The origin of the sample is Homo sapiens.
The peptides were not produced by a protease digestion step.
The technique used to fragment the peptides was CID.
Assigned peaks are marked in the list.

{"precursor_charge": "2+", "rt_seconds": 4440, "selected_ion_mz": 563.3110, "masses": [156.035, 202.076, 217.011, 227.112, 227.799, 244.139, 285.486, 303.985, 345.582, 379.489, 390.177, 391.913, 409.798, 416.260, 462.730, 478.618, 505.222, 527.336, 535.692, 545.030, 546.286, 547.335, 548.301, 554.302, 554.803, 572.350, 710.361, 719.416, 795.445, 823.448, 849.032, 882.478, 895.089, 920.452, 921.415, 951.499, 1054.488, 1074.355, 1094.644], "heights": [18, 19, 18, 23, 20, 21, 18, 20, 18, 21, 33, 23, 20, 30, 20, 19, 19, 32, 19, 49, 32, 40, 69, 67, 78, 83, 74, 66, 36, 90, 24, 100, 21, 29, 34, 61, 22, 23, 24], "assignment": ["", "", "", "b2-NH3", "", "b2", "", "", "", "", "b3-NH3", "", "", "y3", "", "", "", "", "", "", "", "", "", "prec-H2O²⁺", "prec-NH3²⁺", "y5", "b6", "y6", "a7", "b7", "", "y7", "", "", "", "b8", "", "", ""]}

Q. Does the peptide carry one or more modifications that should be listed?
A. No modifications to list.

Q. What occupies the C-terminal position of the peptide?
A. Arginine, symbol R.

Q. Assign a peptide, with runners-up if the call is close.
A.
1. SRYFGVLQR: very strong

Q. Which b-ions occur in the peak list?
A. b2, b6, b7 and b8.

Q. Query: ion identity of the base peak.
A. You are looking at y7 at m/z 882.478, which corresponds to the last 7 residues (YFGVLQR), charge 1+.

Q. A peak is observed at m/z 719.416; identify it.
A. Ion: y6. m/z: 719.416. Corresponds to the last 6 residues (FGVLQR), charge 1+.